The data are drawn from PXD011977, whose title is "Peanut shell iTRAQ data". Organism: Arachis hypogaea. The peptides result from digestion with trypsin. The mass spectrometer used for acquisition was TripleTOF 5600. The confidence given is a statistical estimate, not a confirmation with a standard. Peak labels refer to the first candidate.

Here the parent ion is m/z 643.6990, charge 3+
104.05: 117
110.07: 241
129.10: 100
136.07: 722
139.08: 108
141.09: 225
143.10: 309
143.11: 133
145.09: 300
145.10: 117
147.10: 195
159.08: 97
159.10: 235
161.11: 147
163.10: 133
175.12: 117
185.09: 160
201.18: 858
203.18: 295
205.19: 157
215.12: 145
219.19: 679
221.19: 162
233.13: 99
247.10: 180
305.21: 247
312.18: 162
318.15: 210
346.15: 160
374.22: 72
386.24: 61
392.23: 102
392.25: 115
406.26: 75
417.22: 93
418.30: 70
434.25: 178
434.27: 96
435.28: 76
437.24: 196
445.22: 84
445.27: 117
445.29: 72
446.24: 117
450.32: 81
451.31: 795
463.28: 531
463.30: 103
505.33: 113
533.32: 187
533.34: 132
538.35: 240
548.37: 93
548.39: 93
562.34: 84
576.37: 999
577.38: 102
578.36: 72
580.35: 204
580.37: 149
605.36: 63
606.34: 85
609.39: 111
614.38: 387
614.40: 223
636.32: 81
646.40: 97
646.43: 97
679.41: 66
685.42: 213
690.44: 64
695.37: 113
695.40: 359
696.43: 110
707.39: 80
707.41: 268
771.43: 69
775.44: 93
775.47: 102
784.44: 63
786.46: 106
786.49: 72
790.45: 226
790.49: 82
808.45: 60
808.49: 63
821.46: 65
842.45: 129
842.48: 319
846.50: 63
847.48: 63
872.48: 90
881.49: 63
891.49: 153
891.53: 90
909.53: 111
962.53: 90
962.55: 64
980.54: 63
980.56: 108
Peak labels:
576.37: b3
451.31: y1
463.28: b2
614.38: y2
707.41: b4
790.45: b5-H2O
685.42: y3
891.49: b6-H2O
445.27: b2-H2O
786.46: y4
548.37: a3
962.53: b7-H2O
435.28: a2
679.41: a4
980.54: b7
808.45: b5
Peptide: [+304.2054]-SALMTTAYTAYK[+304.2054] 99%
Molecular formula: C73[13C]14H141N19[15N]2O25S | Theoretical neutral mass: 1928.0539 Da | Intensity explained: 25% | Bonds covered: 9 of 11 | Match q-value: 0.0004 | Order taken from the database: S1-A2, T6-A7